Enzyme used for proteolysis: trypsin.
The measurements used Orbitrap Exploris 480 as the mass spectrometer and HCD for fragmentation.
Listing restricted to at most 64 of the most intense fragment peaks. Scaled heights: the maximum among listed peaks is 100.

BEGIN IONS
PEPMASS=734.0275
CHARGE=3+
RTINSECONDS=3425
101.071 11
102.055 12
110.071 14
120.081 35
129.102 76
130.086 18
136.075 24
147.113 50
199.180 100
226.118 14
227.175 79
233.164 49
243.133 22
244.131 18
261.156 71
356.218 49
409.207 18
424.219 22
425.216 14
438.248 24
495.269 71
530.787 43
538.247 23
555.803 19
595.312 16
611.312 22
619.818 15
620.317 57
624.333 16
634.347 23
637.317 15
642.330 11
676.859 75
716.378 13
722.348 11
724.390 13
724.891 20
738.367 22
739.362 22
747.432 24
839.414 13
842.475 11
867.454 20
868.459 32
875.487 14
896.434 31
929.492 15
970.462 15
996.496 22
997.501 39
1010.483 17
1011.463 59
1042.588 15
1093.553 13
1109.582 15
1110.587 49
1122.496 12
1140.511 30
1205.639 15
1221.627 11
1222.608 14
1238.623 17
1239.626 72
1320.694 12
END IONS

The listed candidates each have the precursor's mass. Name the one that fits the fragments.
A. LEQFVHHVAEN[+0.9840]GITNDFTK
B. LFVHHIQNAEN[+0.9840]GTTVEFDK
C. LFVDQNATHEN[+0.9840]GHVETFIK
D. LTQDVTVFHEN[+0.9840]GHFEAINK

Option B: LFVHHIQNAEN[+0.9840]GTTVEFDK. Per candidate, the matched b and y ions number 4 for A, 18 for B, 3 for C and 4 for D.

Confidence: high
Matched peaks: 101.071 (immonium Q), 102.055 (immonium E), 110.071 (immonium H), 120.081 (immonium F), 129.102 (y1-H2O), 130.086 (y1-NH3), 147.113 (y1), 233.164 (a2), 244.131 (y2-H2O), 261.156 (b2), 409.207 (y3), 438.248 (b7^2+), 495.269 (b8^2+), 530.787 (b9^2+), 538.247 (y4), 595.312 (b10^2+), 634.347 (b5), 637.317 (y5), 738.367 (y6), 747.432 (b6), 839.414 (y7), 875.487 (b7), 896.434 (y8), 970.462 (y17^2+), 1011.463 (y9), 1122.496 (y10-H2O), 1140.511 (y10)